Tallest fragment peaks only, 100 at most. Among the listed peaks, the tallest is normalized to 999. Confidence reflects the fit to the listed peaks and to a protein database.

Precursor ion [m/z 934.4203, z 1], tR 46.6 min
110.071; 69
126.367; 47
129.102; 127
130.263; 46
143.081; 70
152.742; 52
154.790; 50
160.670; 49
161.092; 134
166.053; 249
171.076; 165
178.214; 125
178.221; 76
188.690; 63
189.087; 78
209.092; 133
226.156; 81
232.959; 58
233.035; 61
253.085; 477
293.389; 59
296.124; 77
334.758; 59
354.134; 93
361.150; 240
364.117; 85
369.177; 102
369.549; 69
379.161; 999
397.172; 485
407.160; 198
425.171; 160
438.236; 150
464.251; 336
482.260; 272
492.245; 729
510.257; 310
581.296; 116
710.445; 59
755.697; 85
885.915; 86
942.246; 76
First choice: (pyro)-QPSTIATSM(ox) - 0.99
Calculated mass: 933.4113 Da
Error: +1.8 ppm
Explained intensity: 63%
Source protein: Eukaryotic translation initiation factor 6 (EIF6, P56537)
Position in protein: 228-236
Taxon: Homo sapiens
Observed mass: 933.413 Da
Residues the ladder does not order: Q1-P2
Marked peaks: 166.053 -> y1, 253.085 -> y2, 354.134 -> y3, 425.171 -> y4, 209.092 -> b2, 296.124 -> b3, 397.172 -> b4, 510.257 -> b5, 581.296 -> b6, 189.087 -> y2-CH4SO, 407.160 -> y4-H2O, 379.161 -> b4-H2O, 492.245 -> b5-H2O, 369.177 -> a4, 482.260 -> a5

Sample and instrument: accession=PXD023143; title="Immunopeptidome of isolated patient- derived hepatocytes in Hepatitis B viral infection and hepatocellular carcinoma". Organism of origin: Homo sapiens. The sample: extract: HLA-I bound peptides (immunoprecipitation). Which protease was used? None; the peptides were measured undigested. Fragment spectra were generated by HCD and measured on Orbitrap Fusion Lumos.